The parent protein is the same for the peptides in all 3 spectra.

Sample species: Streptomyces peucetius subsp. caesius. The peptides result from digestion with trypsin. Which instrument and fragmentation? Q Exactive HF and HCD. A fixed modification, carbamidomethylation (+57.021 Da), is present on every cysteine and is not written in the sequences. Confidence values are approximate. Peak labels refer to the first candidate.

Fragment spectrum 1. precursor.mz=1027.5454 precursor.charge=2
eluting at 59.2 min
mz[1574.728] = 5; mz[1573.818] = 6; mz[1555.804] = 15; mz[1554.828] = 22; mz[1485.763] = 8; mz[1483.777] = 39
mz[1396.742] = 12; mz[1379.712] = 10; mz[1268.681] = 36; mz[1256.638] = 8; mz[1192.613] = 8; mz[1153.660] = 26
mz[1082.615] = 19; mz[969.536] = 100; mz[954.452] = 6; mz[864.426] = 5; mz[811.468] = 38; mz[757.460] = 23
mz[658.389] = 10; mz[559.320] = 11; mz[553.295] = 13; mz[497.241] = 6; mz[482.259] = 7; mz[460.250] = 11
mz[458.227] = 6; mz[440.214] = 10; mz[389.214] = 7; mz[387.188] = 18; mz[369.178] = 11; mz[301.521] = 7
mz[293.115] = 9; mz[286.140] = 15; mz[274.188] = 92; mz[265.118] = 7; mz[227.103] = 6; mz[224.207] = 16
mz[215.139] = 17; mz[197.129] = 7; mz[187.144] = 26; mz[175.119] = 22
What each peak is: 175.12 is y1+, 274.19 is y2+, 389.21 is y3+, 460.25 is y4+, 559.32 is y5+, 658.39 is y6+, 757.46 is y7+, 969.54 is y9+, 1082.62 is y10+, 1153.66 is y11+, 1268.68 is y12+, 1396.74 is y13+, 1483.78 is y14+, 1554.83 is y15+, 215.14 is b2+, 387.19 is b4+, 1379.71 is y13-NH3+, 197.13 is b2-H2O+, 369.18 is b4-H2O+, 482.26 is b5-H2O+, 553.30 is b6-H2O+, 954.45 is b10-H2O+, 187.14 is a2+, 286.14 is internal IGD
Interpretation: TIGDLASQDALPDVVVADVR, 99%

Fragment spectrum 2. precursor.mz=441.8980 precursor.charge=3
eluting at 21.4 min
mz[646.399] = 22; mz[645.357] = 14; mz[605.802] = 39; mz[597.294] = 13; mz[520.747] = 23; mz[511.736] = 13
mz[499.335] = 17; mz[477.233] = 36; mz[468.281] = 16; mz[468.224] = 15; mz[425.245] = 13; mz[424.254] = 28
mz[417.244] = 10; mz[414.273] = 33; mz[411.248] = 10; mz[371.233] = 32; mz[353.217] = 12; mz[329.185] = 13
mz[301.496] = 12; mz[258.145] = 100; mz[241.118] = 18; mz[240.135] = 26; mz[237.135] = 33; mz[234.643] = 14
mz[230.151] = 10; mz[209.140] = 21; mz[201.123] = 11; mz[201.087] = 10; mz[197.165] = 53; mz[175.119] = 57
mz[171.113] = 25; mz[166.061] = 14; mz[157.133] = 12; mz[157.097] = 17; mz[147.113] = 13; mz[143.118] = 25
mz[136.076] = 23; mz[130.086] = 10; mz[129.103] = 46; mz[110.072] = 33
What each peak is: 175.12 is y1+, 234.64 is y3++, 477.23 is y8++, 520.75 is y9++, 605.80 is y11++, 171.11 is b2+, 371.23 is b4+, 468.28 is b5+, 468.22 is y8-H2O++, 511.74 is y9-H2O++, 597.29 is y11-NH3++, 353.22 is b4-H2O+, 143.12 is a2+, 240.14 is internal GLS-H2O, 258.15 is internal GLS, 110.07 is immonium H
Interpretation: LGLSPSEGDHRR, 99%

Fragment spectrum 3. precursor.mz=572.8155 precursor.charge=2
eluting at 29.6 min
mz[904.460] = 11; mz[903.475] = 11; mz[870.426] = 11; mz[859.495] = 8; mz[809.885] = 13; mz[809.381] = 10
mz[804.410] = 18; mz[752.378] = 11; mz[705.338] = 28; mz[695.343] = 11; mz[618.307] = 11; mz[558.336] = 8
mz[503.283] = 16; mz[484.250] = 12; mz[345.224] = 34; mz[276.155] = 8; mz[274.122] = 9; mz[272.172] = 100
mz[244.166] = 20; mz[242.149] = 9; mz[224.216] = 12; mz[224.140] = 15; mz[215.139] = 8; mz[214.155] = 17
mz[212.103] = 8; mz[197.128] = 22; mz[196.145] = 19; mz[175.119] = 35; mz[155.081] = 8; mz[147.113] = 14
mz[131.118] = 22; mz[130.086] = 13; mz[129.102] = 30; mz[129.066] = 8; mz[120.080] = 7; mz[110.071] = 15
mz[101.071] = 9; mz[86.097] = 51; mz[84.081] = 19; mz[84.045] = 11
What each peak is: 147.11 is y1+, 276.16 is y2+, 503.28 is y5+, 618.31 is y6+, 705.34 is y7+, 804.41 is y8+, 903.48 is y9+, 242.15 is b2+, 129.10 is y1-H2O+, 130.09 is y1-NH3+, 224.14 is b2-H2O+, 101.07 is a1+, 214.16 is a2+, 84.05 is immonium E-H2O, 84.08 is immonium K-NH3, 86.10 is immonium L/I
Interpretation: QLVVSDGAVEK, 99%

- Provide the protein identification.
  Response regulator transcription factor (OGH68_21410, A0ABY6IC37).

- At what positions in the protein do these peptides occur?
  TIGDLASQDALPDVVVADVR (44-63), QLVVSDGAVEK (183-193), LGLSPSEGDHRR (202-213).

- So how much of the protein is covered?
  Coverage by residue: 43 of 223 (19%).